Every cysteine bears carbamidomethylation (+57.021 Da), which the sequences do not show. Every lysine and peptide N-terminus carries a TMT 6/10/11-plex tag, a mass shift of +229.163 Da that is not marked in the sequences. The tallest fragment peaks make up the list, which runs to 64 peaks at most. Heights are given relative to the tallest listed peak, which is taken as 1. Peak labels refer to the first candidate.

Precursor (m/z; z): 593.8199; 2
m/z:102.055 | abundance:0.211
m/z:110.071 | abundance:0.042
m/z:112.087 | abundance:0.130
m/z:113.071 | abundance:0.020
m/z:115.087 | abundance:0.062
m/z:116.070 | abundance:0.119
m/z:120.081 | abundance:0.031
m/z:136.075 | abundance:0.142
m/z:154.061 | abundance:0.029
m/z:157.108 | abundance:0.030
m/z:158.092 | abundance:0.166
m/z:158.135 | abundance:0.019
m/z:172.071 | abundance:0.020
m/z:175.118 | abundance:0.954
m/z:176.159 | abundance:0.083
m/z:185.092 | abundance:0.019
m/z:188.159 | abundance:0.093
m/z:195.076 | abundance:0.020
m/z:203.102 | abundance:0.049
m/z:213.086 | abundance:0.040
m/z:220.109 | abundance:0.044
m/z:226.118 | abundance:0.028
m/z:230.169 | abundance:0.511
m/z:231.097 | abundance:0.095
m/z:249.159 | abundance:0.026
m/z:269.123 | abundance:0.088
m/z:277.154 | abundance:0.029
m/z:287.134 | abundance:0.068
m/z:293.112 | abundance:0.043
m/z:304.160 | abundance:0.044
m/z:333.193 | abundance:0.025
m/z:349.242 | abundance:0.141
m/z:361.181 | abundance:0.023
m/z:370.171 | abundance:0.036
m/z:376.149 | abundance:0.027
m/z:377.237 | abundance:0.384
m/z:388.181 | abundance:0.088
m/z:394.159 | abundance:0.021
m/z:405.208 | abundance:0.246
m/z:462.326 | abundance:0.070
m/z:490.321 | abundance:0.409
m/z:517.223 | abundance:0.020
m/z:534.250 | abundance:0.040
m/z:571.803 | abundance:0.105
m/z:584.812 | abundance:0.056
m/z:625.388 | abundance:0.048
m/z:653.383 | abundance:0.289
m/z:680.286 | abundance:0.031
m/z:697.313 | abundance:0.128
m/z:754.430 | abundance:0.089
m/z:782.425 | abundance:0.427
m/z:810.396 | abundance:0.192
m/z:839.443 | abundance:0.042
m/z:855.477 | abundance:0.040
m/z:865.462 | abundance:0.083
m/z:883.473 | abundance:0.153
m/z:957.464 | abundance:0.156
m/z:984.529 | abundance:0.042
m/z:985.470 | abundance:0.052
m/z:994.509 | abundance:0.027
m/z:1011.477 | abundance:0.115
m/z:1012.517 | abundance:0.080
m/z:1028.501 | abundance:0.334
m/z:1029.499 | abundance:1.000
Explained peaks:
* 102.055 = imm. E
* 112.087 = imm. R-NH3
* 120.081 = imm. F
* 136.075 = imm. Y
* 157.108 = y1-H2O+
* 158.092 = y1-NH3+
* 175.118 = y1+
* 203.102 = int ET-CO
* 213.086 = int ET-H2O
* 230.169 = cleaved tag
* 231.097 = int ET
* 249.159 = int IY-CO
* 277.154 = int IY
* 287.134 = y2-NH3+
* 293.112 = int YE
* 304.160 = y2+
* 349.242 = a1+
* 376.149 = int YET-H2O
* 377.237 = b1+
* 388.181 = y3-NH3+
* 394.159 = int YET
* 405.208 = y3+
* 462.326 = a2+
* 490.321 = b2+
* 517.223 = y4-NH3+
* 534.250 = y4+
* 584.812 = p-H2O++
* 625.388 = a3+
* 653.383 = b3+
* 680.286 = y5-NH3+
* 697.313 = y5+
* 754.430 = a4+
* 782.425 = b4+
* 810.396 = y6+
* 855.477 = a5+
* 865.462 = b5-H2O+
* 883.473 = b5+
* 994.509 = b6-H2O+
* 1012.517 = b6+
Leading candidate: FIYETER
Reliability: almost certain, 99%
Could also be: none close
Formula: C52[13C]4H84N11[15N]O16
Cleavages seen: 6 of 6
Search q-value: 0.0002
Order taken from the database: none

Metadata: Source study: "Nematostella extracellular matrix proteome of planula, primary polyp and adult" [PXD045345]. Material from Nematostella vectensis was analysed. The sample: material: decellularized mesoglea (extracellular matrix). Protease for the digest: trypsin. MS used: Q Exactive.